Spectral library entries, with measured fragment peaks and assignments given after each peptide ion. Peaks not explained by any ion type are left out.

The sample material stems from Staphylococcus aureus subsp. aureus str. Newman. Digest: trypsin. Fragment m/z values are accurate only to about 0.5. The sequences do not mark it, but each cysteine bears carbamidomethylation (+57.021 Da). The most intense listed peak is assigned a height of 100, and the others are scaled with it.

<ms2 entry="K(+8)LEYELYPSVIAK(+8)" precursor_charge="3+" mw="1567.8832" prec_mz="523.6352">
<peak_list>
  <ion mz="226.1" intensity="8" label="y2"/>
  <ion mz="311.6" intensity="38" label="y6 2+"/>
  <ion mz="336.3" intensity="4" label="b5 2+"/>
  <ion mz="393.2" intensity="12" label="y7 2+ or b6 2+"/>
  <ion mz="474.3" intensity="32" label="b7 2+"/>
  <ion mz="505.4" intensity="45" label="y9-H2O 2+"/>
  <ion mz="514.2" intensity="100" label="y9 2+ or b8-H2O 2+"/>
  <ion mz="622.5" intensity="85" label="y6"/>
  <ion mz="671.4" intensity="15" label="b5"/>
  <ion mz="784.5" intensity="55" label="b6"/>
  <ion mz="930.5" intensity="3" label="b7-NH3"/>
  <ion mz="947.6" intensity="12" label="b7"/>
</peak_list>
</ms2>
Match probability: 95%

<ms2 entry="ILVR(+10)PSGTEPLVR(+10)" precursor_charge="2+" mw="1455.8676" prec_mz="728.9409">
<peak_list>
  <ion mz="227.3" intensity="5" label="b2"/>
  <ion mz="266.2" intensity="3" label="y2-H2O"/>
  <ion mz="284.3" intensity="2" label="y2"/>
  <ion mz="379.4" intensity="2" label="y3-H2O"/>
  <ion mz="476.4" intensity="10" label="y4-H2O"/>
  <ion mz="483.4" intensity="5" label="y9 2+"/>
  <ion mz="492.4" intensity="19" label="b4"/>
  <ion mz="494.4" intensity="96" label="y4"/>
  <ion mz="495.4" intensity="12" label="y4 isotope"/>
  <ion mz="557.5" intensity="12" label="y10-H2O 2+"/>
  <ion mz="566.5" intensity="5" label="y10 2+"/>
  <ion mz="616.0" intensity="6" label="y11 2+"/>
  <ion mz="623.4" intensity="3" label="y5"/>
  <ion mz="707.6" intensity="8" label="y6-NH3"/>
  <ion mz="719.9" intensity="34" label="precursor-H2O 2+"/>
  <ion mz="781.5" intensity="6" label="y7"/>
  <ion mz="782.6" intensity="2" label="y7 isotope"/>
  <ion mz="816.6" intensity="2" label="b8-H2O"/>
  <ion mz="834.6" intensity="8" label="b8"/>
  <ion mz="868.6" intensity="5" label="y8"/>
  <ion mz="935.6" intensity="23" label="a9"/>
  <ion mz="963.6" intensity="100" label="b9"/>
  <ion mz="964.7" intensity="41" label="b9 isotope"/>
  <ion mz="965.6" intensity="92" label="y9"/>
  <ion mz="966.6" intensity="32" label="y9 isotope"/>
  <ion mz="1060.7" intensity="3" label="b10"/>
  <ion mz="1113.7" intensity="9" label="y10-H2O"/>
  <ion mz="1173.8" intensity="14" label="b11"/>
  <ion mz="1174.8" intensity="9" label="b11 isotope"/>
  <ion mz="1244.9" intensity="9" label="a12"/>
  <ion mz="1272.9" intensity="23" label="b12"/>
  <ion mz="1273.8" intensity="16" label="b12 isotope"/>
</peak_list>
</ms2>
Match probability: 99%

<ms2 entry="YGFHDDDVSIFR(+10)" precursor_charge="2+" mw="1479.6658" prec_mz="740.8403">
<peak_list>
  <ion mz="332.2" intensity="3" label="y2"/>
  <ion mz="350.1" intensity="4" label="b3-H2O"/>
  <ion mz="445.3" intensity="3" label="y3"/>
  <ion mz="477.3" intensity="10" label="a4"/>
  <ion mz="505.3" intensity="9" label="b4"/>
  <ion mz="532.4" intensity="14" label="y4"/>
  <ion mz="557.4" intensity="100" label="y9 2+"/>
  <ion mz="613.4" intensity="4" label="y5-H2O"/>
  <ion mz="620.3" intensity="12" label="b5"/>
  <ion mz="621.5" intensity="4" label="b5 isotope"/>
  <ion mz="630.8" intensity="25" label="y10 2+"/>
  <ion mz="631.5" intensity="41" label="y5"/>
  <ion mz="632.4" intensity="4" label="y5 isotope"/>
  <ion mz="659.5" intensity="25" label="y11 2+"/>
  <ion mz="717.2" intensity="4" label="b6-H2O"/>
  <ion mz="731.7" intensity="16" label="precursor-H2O 2+"/>
  <ion mz="746.5" intensity="7" label="y6"/>
  <ion mz="832.5" intensity="3" label="b7-H2O"/>
  <ion mz="850.3" intensity="25" label="b7"/>
  <ion mz="851.4" intensity="5" label="b7 isotope"/>
  <ion mz="861.6" intensity="31" label="y7"/>
  <ion mz="862.6" intensity="4" label="y7 isotope"/>
  <ion mz="949.4" intensity="10" label="b8"/>
  <ion mz="950.5" intensity="2" label="b8 isotope"/>
  <ion mz="958.5" intensity="3" label="y8-H2O"/>
  <ion mz="976.6" intensity="70" label="y8"/>
  <ion mz="977.6" intensity="12" label="y8 isotope"/>
  <ion mz="1018.5" intensity="2" label="b9-H2O"/>
  <ion mz="1036.5" intensity="3" label="b9"/>
  <ion mz="1037.5" intensity="2" label="b9 isotope"/>
  <ion mz="1113.6" intensity="19" label="y9"/>
  <ion mz="1114.6" intensity="6" label="y9 isotope"/>
  <ion mz="1131.6" intensity="4" label="b10-H2O"/>
  <ion mz="1149.6" intensity="4" label="b10"/>
  <ion mz="1296.6" intensity="4" label="b11"/>
  <ion mz="1297.7" intensity="2" label="b11 isotope"/>
</peak_list>
</ms2>
Match probability: 99%